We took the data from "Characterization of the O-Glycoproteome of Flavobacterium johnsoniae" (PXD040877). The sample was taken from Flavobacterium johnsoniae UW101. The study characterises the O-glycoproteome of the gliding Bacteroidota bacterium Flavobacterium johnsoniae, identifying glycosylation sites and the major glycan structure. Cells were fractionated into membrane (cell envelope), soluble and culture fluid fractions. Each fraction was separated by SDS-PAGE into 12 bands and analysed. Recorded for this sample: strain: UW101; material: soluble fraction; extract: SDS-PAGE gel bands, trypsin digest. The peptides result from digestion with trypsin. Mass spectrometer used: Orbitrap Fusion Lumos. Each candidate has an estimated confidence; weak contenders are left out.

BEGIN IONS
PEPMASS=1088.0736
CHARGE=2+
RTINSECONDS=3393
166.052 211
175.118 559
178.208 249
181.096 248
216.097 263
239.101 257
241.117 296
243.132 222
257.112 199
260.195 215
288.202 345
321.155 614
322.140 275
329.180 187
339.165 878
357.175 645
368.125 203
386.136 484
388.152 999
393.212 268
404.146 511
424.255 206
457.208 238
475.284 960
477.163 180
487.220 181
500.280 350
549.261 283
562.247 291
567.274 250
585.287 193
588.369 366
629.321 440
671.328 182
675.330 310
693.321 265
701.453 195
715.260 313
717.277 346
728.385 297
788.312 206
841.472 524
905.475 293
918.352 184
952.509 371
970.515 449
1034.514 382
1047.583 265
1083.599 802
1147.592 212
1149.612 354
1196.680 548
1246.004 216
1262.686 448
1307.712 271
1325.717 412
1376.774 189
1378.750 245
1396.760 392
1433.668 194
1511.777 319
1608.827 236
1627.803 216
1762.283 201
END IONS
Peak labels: 181.096 -> b2-H2O | 216.097 -> GTG internal | 260.195 -> y2 | 329.180 -> a4 | 339.165 -> b4-H2O | 357.175 -> b4 | 475.284 -> y4 | 567.274 -> b6-H2O | 585.287 -> b6 | 588.369 -> y5 | 701.453 -> y6 | 1149.612 -> y10 | 1262.686 -> y11
Peptide: [Acetyl]-VGTGLDSQILGDFEIISQIK
Conf.: weak, 40%
Next best: something unlisted (weak, 60%)
Neutral mass: 2174.133 Da